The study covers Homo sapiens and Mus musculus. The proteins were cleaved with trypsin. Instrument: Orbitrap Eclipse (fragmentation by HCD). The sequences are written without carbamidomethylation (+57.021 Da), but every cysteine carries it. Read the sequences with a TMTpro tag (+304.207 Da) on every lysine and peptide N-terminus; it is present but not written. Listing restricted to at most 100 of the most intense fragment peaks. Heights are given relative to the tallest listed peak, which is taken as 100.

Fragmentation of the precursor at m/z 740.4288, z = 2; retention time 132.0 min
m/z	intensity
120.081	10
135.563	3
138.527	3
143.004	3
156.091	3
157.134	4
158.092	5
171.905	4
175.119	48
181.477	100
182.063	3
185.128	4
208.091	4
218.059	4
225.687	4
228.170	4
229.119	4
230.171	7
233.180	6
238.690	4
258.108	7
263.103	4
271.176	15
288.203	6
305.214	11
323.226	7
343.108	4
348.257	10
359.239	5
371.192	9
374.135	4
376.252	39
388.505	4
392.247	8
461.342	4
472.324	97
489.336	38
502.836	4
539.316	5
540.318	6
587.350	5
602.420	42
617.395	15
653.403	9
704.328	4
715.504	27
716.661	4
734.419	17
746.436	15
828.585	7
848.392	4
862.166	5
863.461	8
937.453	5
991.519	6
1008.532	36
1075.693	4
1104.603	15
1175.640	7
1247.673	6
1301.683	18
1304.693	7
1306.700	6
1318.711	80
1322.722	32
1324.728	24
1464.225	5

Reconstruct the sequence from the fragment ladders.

Precursor m/z = 740.4288, charge = 2+, neutral mass = 1478.843 Da.

y series, read from the C-terminus, beginning at water plus a proton (19.018):
y1 175.119: +156.101 = R
y2 288.203: +113.084 = L/I
y3 359.239: +71.036 = A
y4 472.324: +113.085 = L/I
y5 587.350: +115.026 = D
y6 734.419: +147.069 = F
y7 863.461: +129.042 = E
y8 991.519: +128.058 = Q
y9 1104.603: +113.084 = L/I
Going from the last y ion to the whole peptide (MH+): 375.25 = A with the terminal +304.21

In the b series, reading runs from the N-terminus and begins at a proton (1.007):
b1 376.252: +375.245 = A with the terminal +304.21
b2 489.336: +113.084 = L/I
b3 617.395: +128.059 = Q
b4 746.436: +129.041 = E
b6 1008.532: +262.096 = possibly D + F, or M + M (order not shown)

The peptide that matches is ALQEFDLALR, with a calculated mass of 1478.842 Da. The steps do not tell L from I, so the letters chosen there are not shown by the ladders.

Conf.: very strong
Interpreted peaks:
imm. F	120.081
internal LA-CO	157.134
y1-NH3	158.092
y1	175.119
internal LA	185.128
internal DL	229.119
internal QE	258.108
internal FD	263.103
y2-NH3	271.176
y2	288.203
whole tag	305.214
a1	348.257
y3	359.239
internal LQE	371.192
b1	376.252
a2	461.342
y4	472.324
b2	489.336
y5	587.350
b3	617.395
y6	734.419
b4	746.436
y7	863.461
y8	991.519
b6	1008.532
y9	1104.603